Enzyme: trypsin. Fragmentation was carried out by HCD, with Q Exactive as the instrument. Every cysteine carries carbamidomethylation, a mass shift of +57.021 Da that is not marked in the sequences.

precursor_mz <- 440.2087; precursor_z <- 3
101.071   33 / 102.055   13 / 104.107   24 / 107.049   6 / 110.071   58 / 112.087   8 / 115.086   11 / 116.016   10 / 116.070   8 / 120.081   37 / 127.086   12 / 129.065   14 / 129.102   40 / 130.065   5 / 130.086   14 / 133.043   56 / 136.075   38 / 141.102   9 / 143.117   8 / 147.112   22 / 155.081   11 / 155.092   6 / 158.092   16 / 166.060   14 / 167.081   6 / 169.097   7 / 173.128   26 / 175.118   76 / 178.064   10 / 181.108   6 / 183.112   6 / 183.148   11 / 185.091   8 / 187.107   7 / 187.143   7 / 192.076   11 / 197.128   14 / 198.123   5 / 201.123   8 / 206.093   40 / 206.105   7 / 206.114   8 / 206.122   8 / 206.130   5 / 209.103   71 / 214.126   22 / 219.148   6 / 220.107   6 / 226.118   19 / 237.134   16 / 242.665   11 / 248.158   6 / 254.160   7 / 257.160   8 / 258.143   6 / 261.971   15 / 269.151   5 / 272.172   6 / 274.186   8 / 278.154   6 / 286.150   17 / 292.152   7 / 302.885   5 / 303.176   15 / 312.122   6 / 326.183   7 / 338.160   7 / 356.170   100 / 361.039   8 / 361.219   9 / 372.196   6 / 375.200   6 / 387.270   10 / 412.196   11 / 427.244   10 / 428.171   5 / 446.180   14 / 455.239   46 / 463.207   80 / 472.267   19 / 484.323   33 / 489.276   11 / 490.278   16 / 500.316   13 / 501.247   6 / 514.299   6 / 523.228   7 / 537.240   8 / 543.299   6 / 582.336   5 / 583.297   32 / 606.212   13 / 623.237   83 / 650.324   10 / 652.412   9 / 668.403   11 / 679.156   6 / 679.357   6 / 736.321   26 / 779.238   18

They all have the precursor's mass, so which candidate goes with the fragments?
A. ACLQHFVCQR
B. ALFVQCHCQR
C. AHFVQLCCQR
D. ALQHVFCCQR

Answer: C, AHFVQLCCQR. How many b and y ions does each candidate match? 3 for A, 3 for B, 11 for C and 5 for D.

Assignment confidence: firm
Peaks accounted for:
  101.071 imm Q
  110.071 imm H
  112.087 imm R-NH3
  120.081 imm F
  133.043 imm C(cam)
  158.092 y1-NH3
  175.118 y1
  181.108 a2
  209.103 b2
  286.150 y2-NH3
  292.152 b5++
  303.176 y2
  312.122 y4++
  338.160 b3-H2O
  356.170 b3
  375.200 internal-FVQ
  427.244 a4
  446.180 y3-NH3
  455.239 b4
  463.207 y3
  501.247 internal-VQLC
  583.297 b5
  606.212 y4-NH3
  623.237 y4
  679.357 b6-NH3
  736.321 y5